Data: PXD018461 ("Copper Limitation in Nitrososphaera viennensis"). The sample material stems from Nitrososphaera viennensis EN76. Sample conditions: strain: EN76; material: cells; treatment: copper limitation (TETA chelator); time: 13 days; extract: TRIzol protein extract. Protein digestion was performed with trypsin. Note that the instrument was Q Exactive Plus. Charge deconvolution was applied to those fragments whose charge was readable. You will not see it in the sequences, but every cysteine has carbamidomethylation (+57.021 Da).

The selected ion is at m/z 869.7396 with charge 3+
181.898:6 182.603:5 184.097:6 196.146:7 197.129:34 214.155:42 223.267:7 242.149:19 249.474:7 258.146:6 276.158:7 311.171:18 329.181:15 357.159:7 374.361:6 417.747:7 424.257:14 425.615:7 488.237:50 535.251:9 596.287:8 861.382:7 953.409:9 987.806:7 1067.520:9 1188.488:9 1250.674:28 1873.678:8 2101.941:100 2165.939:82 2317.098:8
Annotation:
  535.251 y4
  861.382 y7
  2165.939 y18
  242.149 b2
  329.181 b3
  2101.941 y18-CH4SO
  311.171 b3-H2O
  424.257 b4-H2O
  214.155 a2
  357.159 internal PVC
Candidate peptides:
1) QLSLPVCTSCSRPIM[Oxidation]PNDECVK (low)